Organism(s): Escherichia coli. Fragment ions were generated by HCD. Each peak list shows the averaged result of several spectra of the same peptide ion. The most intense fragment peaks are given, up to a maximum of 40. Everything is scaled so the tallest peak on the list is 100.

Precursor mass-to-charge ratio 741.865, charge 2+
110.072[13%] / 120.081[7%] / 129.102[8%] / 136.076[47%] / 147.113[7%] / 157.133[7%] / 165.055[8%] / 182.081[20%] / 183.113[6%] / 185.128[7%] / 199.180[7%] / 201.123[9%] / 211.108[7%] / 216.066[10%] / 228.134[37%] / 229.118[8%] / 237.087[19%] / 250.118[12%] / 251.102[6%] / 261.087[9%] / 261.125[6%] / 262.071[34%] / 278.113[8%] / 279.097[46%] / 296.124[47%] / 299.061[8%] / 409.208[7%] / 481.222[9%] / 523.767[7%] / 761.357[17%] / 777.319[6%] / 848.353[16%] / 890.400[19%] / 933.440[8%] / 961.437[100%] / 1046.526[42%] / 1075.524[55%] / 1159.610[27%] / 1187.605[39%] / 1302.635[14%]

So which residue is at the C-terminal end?
Y (tyrosine).

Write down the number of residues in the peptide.
The peptide is 13 residues long.

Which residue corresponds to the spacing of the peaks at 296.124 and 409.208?
The two peaks differ by 113.084; this matches leucine or isoleucine (L/I), residue mass 113.084.

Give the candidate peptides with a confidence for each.
IGGDRFDEAIINY
Confidence in the match: high

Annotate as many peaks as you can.
120.081: imm F | 136.076: imm Y | 157.133: int(AI-CO) | 182.081: y1 | 185.128: int(AI) | 228.134: b3 | 278.113: y2-H2O | 279.097: y2-NH3 | 296.124: y2 | 409.208: y3 | 481.222: b9 2+ | 761.357: b7 | 890.400: b8 | 933.440: a9 | 961.437: b9 | 1159.610: a11 | 1187.605: b11